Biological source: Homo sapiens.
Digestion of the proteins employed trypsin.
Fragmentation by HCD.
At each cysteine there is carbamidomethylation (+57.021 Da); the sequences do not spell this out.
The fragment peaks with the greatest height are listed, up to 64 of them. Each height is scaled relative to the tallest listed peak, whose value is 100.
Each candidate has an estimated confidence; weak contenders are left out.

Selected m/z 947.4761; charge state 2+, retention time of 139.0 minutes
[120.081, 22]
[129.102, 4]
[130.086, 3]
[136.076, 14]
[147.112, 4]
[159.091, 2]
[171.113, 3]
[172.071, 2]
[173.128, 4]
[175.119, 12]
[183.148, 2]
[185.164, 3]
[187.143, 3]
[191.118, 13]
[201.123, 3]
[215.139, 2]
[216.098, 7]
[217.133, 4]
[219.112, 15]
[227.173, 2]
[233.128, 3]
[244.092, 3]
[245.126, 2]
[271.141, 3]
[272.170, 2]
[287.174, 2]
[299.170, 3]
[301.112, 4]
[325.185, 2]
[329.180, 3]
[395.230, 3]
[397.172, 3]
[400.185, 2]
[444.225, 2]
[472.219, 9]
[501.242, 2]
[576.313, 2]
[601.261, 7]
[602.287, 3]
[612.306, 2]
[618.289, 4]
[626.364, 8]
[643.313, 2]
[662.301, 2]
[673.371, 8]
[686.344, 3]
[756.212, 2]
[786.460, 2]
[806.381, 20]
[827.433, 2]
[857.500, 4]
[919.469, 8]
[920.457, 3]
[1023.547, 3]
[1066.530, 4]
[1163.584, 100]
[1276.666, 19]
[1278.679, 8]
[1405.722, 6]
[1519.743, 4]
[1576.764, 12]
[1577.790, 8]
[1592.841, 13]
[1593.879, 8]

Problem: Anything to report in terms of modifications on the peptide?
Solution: Yep: deamidation on Q6.

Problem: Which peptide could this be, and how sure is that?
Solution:
- AFVGNQ[+0.9840]LPFIGFTYYR (95%)

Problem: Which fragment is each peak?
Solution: 175.12 -> y_1, 501.24 -> y_3, 602.29 -> y_4, 806.38 -> y_6, 919.47 -> y_7, 1066.53 -> y_8, 1163.58 -> y_9, 1276.67 -> y_10, 1405.72 -> y_11, 1519.74 -> y_12, 1576.76 -> y_13, 219.11 -> b_2, 618.29 -> b_6, 472.22 -> b_5-NH3, 601.26 -> b_6-NH3, 191.12 -> a_2, 171.11 -> internal IG, 172.07 -> internal GN, 216.10 -> internal NQ[+0.9840]-CO, 217.13 -> internal PF-CO, 244.09 -> internal NQ[+0.9840], 245.13 -> internal PF, 271.14 -> internal VGN, 301.11 -> internal GNQ[+0.9840], 120.08 -> imm(F), 136.08 -> imm(Y)

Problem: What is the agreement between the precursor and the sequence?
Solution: Error -4.5 ppm vs. calculated m/z 947.4803.

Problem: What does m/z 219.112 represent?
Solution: m/z 219.112 is assigned as b_2, that is, the first 2 residues (AF), charge 1+.